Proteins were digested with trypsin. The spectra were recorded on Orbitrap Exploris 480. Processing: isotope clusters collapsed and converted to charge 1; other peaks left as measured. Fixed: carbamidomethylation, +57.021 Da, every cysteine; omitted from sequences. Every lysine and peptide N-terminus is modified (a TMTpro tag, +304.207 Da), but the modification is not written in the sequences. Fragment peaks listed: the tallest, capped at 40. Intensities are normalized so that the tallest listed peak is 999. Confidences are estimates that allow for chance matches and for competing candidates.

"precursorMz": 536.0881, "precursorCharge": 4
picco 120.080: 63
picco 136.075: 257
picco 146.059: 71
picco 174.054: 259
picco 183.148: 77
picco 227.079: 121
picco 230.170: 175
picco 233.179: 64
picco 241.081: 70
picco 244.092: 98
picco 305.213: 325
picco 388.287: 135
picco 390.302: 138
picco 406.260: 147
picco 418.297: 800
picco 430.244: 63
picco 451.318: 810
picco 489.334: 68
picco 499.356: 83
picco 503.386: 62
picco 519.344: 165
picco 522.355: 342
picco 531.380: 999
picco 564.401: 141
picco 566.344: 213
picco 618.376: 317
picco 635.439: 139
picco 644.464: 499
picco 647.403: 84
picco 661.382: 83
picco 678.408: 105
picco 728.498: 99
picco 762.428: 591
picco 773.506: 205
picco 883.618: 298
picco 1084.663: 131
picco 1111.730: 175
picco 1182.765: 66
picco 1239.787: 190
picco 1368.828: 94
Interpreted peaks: 451.318: y1 +K, 883.618: y2 +K, 1111.730: y4 +DI, 1182.765: y5 +A, 1239.787: y6 +G, 1368.828: y7 +E, 418.297: b1 +L, 531.380: b2 +L, 644.464: b3 +I, 773.506: b4 +E, 390.302: a1, 503.386: a2, 244.092: internal GAD, 305.213: tag ion
Best candidate: LLIEEGADIKK, confident, 99%
Calculated monoisotopic mass: 2140.3289 Da
Share of listed intensity explained: 54%
Cleavages seen: 9 of 10
Neutral mass: 2140.323 Da